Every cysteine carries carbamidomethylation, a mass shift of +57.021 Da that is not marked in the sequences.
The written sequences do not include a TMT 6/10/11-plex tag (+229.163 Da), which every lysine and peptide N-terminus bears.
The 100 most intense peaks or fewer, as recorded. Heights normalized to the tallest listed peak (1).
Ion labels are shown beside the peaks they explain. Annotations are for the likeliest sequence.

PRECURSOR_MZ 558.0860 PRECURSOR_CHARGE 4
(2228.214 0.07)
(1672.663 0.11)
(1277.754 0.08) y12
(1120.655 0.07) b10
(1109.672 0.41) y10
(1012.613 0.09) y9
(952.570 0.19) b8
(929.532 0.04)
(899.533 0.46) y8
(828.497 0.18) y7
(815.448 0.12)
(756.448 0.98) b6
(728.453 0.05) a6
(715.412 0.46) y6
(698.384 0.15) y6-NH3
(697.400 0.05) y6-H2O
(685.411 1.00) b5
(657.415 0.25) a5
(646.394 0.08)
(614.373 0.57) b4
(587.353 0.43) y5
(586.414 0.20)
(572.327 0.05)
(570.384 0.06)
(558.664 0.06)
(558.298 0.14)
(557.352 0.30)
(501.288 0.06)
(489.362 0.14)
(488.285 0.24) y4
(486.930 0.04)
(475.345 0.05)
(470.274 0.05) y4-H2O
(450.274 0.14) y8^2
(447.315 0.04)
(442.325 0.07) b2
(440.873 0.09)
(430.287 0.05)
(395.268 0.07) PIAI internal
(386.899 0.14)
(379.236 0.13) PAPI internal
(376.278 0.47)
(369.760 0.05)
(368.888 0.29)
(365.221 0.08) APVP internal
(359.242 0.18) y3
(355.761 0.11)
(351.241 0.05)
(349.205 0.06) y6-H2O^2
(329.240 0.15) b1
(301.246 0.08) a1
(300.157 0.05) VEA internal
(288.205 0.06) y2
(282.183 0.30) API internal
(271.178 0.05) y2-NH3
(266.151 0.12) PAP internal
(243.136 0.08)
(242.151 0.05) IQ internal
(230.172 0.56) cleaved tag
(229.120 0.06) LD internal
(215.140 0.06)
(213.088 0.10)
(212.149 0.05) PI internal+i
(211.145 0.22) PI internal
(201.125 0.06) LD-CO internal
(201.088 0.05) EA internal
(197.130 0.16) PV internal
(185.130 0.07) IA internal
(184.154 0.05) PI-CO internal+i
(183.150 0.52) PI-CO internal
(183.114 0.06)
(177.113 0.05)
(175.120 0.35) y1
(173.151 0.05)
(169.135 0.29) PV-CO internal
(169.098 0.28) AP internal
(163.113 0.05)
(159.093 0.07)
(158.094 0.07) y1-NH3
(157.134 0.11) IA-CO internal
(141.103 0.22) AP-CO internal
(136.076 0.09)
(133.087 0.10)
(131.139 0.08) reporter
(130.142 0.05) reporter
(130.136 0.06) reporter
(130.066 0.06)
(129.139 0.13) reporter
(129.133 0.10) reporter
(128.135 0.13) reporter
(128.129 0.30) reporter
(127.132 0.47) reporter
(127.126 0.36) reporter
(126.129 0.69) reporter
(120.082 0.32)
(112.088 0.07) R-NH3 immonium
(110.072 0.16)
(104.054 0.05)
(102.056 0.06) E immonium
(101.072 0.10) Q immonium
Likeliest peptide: VLDGAAPVPAPIAIQVEAIR (50%); alternatively VLDGAAPVPAPLAIQVEAIR (50%)
The sequence fits with Ile and with Leu.
Neutral mass: 2228.315 Da

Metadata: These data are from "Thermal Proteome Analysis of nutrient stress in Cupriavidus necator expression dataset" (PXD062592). Material from Cupriavidus necator H16 was analysed. Conditions of this sample: strain: H16; material: cells. Enzyme used for proteolysis: trypsin. MS instrument: Q Exactive. Charge deconvolution was applied to those fragments whose charge was readable.